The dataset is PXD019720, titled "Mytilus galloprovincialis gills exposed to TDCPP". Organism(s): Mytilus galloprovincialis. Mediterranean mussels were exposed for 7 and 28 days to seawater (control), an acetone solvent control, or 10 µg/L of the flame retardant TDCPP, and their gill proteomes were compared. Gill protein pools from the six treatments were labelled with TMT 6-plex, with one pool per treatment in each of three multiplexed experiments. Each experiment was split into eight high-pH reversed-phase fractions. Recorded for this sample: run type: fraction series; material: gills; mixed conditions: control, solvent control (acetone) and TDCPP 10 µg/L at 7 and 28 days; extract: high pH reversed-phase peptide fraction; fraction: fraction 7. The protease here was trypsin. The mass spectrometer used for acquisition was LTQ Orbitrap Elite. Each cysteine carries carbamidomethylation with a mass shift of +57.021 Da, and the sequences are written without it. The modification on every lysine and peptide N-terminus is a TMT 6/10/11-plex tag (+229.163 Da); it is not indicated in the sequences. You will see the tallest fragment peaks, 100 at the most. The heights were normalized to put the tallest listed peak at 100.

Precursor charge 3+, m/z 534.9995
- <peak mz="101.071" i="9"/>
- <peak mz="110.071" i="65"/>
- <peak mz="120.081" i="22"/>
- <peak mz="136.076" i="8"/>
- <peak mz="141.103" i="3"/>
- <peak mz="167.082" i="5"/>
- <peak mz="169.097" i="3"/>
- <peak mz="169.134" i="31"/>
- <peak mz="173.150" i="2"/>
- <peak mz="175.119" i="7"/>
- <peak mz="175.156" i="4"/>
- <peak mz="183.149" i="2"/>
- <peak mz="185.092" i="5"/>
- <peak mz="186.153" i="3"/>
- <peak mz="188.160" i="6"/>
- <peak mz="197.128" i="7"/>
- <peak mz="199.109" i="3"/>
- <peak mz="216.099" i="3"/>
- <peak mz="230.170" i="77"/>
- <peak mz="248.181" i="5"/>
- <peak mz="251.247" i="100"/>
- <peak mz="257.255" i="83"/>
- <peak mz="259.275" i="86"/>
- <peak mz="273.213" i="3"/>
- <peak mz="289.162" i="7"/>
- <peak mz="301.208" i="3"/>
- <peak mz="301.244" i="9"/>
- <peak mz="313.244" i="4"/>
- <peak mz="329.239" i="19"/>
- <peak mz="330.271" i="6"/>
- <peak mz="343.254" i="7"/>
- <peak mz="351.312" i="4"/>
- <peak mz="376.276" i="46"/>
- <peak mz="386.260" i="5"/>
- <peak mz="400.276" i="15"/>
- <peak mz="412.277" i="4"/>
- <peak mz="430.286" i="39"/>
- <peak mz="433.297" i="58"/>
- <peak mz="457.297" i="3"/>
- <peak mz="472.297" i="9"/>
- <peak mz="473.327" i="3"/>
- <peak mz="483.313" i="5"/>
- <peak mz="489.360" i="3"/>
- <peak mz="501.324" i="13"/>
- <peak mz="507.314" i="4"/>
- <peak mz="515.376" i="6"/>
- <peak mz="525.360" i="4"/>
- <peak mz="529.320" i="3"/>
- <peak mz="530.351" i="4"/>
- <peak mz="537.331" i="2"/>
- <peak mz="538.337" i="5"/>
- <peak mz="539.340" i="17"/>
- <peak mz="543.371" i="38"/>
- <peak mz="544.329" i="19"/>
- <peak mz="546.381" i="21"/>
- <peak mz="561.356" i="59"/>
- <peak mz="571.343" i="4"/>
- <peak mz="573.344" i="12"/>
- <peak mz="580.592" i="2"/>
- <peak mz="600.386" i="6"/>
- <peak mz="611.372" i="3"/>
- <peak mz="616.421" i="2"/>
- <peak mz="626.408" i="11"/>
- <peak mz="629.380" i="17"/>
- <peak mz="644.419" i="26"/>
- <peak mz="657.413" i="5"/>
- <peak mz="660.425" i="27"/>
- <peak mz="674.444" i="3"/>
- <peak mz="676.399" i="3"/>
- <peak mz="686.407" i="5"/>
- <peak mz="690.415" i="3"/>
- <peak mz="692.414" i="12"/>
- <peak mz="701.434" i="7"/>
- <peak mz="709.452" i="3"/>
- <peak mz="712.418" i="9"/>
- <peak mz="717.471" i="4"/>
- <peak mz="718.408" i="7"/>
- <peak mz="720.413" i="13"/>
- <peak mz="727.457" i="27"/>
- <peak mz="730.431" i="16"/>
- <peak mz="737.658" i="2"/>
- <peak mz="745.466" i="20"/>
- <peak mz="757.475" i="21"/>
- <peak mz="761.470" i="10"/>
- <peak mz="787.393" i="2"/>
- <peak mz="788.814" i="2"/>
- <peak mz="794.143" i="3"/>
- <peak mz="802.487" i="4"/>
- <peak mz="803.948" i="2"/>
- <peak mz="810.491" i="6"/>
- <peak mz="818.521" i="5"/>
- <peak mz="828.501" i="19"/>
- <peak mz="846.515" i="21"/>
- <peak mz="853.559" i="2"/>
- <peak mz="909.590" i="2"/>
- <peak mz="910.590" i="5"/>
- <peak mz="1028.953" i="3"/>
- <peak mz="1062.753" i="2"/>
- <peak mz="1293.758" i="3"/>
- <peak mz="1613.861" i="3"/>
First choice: VTITTTPVQGK (confident, 99%)
Theoretical neutral mass: 1601.9758 Da
Error: +0.5 ppm
Bond coverage: 10 of 10
Protein: Hemicentin (MGAL_10B052986, A0A8B6GHQ6)
Position in protein: 3590-3600
Order taken from the database: none
Peaks accounted for: Imm-Q (101.071) | whole tag (230.170) | a1 (301.244) | b1 (329.239) | y1 (376.276) | b2-18 (412.277) | b2 (430.286) | y2 (433.297) | a3 (515.376) | b3-18 (525.360) | p-17^3+ (529.320) | b3 (543.371) | y3-17 (544.329) | y3 (561.356) | a4 (616.421) | b4-18 (626.408) | b4 (644.419) | y4 (660.425) | a5 (717.471) | b5-18 (727.457) | b5 (745.466) | y5 (757.475) | a6 (818.521) | b6-18 (828.501) | b6 (846.515)